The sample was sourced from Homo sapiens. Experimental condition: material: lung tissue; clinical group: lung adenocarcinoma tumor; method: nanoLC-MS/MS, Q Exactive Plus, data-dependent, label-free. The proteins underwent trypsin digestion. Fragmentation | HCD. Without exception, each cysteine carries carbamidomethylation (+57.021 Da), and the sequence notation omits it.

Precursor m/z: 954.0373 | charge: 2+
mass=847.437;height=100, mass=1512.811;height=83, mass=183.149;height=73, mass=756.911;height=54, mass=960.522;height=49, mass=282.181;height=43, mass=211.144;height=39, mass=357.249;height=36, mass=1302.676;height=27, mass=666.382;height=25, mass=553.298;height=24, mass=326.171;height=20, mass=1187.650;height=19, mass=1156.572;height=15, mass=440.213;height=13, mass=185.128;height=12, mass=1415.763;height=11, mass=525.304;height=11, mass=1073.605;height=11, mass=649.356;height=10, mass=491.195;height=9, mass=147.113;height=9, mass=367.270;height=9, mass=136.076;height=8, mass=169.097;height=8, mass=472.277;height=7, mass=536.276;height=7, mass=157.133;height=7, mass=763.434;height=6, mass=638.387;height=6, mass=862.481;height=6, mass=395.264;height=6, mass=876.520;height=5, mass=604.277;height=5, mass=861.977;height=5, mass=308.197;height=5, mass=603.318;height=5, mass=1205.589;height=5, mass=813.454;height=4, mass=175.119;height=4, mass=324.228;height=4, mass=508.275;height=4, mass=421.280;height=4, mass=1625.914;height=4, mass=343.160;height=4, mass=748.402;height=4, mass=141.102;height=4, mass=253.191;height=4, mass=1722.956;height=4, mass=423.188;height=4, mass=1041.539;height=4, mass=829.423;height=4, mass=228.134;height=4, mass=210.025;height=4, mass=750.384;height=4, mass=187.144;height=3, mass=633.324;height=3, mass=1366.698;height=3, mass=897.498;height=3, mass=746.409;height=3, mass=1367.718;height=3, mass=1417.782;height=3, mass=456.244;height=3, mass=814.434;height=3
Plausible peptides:
1. LAPLPLDNILPFMDPLK (confident)
PTMs: none
Elemental formula: C91H147N19O23S
Monoisotopic mass: 1906.0638 Da
Precursor mass error: -2.0 ppm
Bonds covered: 15 of 16
Protein: Secretoglobin family 3A member 2 (SCGB3A2, Q96PL1)
Protein positions: 34-50
Observed mass: 1906.060 Da
Order not fixed by the main ion series: P15-L16
Fragment annotation: 147.113 y(1), 357.249 y(3), 472.277 y(4), 603.318 y(5), 750.384 y(6), 847.437 y(7), 960.522 y(8), 1073.605 y(9), 1187.650 y(10), 1302.676 y(11), 1415.763 y(12), 1512.811 y(13), 756.911 y(13)(2+), 813.454 y(14)(2+), 1722.956 y(15), 861.977 y(15)(2+), 897.498 y(16)(2+), 185.128 b(2), 282.181 b(3), 395.264 b(4), 829.423 y(7)-H2O, 748.402 y(13)-NH3(2+), 1417.782 b(13)-H2O, 157.133 a(2), 367.270 a(4), 141.102 internal-AP-CO, 169.097 internal-AP, 183.149 internal-PL-CO, 211.144 internal-PL, 228.134 internal-NI, 308.197 internal-PLP, 324.228 internal-LPL, 326.171 internal-PLD, 343.160 internal-LDN, 421.280 internal-PLPL, 440.213 internal-PLDN, 456.244 internal-LDNI, 491.195 internal-PFMD, 553.298 internal-PLDNI, 666.382 internal-PLDNIL, 862.481 y(15)(2+) iso1